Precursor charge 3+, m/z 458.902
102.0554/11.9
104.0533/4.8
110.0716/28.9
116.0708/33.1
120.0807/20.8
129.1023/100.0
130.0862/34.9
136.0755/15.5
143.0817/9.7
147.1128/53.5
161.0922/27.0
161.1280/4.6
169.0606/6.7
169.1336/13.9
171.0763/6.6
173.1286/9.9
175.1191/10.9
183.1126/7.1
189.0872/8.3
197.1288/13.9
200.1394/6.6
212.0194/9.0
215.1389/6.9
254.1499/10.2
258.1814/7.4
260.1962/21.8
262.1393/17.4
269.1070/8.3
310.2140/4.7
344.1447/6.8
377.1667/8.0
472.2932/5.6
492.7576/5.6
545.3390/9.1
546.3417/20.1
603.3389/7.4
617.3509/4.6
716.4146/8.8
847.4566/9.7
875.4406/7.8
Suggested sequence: TSTTHMVDEILK
Confidence: 99%
Other contenders: none
Modified residues: none; Calculated mass: 1373.6861 Da; Intensity explained: 58%; Bonds covered: 7 of 11; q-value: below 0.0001; Protein match: UDP-N-acetylmuramoyl-L-alanyl-D-glutamate--2,6-diaminopimelate ligase (murE, Q03523); Protein's organism: Bacillus subtilis
What each peak is: E immonium (102.0554); M immonium (104.0533); H immonium (110.0716); y1-H2O (129.1023); y1-NH3 (130.0862); y1 (147.1128); a2 (161.0922); b2-H2O (171.0763); b2 (189.0872); y2 (260.1962); a3 (262.1393); int. VDE (344.1447); y8²⁺ (492.7576); y5 (617.3509); y6 (716.4146); y7 (847.4566)

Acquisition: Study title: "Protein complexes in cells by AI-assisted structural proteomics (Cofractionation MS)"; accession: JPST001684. The sample was taken from Bacillus subtilis subsp. subtilis str. 168. Experimental condition: strain: 168. enzyme=trypsin. The instrument was Q Exactive.